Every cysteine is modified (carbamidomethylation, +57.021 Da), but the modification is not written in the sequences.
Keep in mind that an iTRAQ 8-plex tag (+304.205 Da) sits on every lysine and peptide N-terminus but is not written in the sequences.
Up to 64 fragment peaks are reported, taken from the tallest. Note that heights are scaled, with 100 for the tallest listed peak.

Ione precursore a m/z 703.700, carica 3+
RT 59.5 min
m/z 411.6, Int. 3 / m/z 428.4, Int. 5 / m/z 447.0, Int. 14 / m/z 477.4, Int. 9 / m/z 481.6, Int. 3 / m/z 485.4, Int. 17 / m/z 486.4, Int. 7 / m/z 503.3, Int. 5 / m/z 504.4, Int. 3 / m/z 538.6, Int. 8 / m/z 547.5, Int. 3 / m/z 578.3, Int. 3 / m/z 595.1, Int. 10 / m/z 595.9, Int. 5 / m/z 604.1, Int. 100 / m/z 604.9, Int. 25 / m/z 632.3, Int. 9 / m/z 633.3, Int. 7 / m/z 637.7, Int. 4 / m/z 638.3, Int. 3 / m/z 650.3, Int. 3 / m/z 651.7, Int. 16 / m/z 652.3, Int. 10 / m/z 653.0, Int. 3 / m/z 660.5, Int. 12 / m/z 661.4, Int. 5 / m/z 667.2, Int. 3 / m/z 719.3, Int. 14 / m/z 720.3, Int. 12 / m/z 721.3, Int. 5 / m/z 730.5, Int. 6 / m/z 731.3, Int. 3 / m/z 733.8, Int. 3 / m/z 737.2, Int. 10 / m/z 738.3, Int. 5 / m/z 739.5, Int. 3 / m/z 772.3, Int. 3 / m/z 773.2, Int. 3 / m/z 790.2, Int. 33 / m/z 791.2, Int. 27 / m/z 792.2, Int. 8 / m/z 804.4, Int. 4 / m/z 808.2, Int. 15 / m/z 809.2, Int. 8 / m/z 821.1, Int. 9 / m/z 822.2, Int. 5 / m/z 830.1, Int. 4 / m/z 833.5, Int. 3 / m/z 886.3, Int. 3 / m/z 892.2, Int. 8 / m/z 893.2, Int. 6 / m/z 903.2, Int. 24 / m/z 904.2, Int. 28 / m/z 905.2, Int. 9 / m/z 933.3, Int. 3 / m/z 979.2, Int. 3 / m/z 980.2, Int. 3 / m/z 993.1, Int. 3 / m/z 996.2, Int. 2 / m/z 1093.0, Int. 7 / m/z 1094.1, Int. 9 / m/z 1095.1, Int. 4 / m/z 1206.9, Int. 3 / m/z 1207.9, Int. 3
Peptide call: not identified

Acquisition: Sample: Rattus rattus. The sample: material: INS-1E insulinoma cells; strain: INS-1E. Proteins were proteolysed with trypsin. Fragmentation by CID; spectra measured on LTQ Orbitrap Velos. Fragment tolerance: 0.5 m/z.